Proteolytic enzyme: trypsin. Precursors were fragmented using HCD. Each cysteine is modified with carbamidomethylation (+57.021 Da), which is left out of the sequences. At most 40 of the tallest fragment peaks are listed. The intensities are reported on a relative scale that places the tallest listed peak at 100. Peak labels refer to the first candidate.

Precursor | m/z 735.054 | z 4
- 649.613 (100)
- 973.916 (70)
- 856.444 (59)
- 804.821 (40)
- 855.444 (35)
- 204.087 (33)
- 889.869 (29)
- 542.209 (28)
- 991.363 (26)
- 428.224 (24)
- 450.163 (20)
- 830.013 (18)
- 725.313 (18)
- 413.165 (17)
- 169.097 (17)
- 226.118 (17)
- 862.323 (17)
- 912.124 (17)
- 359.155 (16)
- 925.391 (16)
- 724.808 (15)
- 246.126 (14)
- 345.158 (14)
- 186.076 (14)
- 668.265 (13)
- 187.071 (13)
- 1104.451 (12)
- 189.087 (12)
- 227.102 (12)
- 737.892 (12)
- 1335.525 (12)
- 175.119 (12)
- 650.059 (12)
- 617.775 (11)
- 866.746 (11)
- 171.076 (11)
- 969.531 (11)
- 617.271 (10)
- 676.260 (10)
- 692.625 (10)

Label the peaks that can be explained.
- 649.613: y17+++
- 973.916: y17++
- 804.821: y13++
- 889.869: y15++
- 542.209: internal PEGEE
- 991.363: b9
- 428.224: y4
- 450.163: b4
- 830.013: y22+++
- 725.313: y6
- 413.165: internal PEGE
- 169.097: internal PA
- 226.118: internal PAG
- 862.323: b8
- 925.391: y16++
- 724.808: y12++
- 345.158: internal CLA
- 668.265: y11++
- 187.071: internal EG
- 1104.451: y9
- 189.087: b2
- 227.102: internal PE
- 1335.525: y11
- 171.076: b2-H2O
- 676.260: b6
- 692.625: y18+++

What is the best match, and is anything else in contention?
1) STCTPEGEEPAGICLACSYECHGSHK 0.99

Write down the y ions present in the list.
y4, y6, y9, y11, y12, y13, y15, y16, y17, y18 and y22.

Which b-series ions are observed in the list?
b2, b4, b6, b8 and b9.

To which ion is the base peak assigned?
m/z: 649.613 | Ion: y17+++ | Description: the last 17 residues (PAGICLACSYECHGSHK), charge 3+

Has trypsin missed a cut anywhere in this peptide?
Zero missed sites.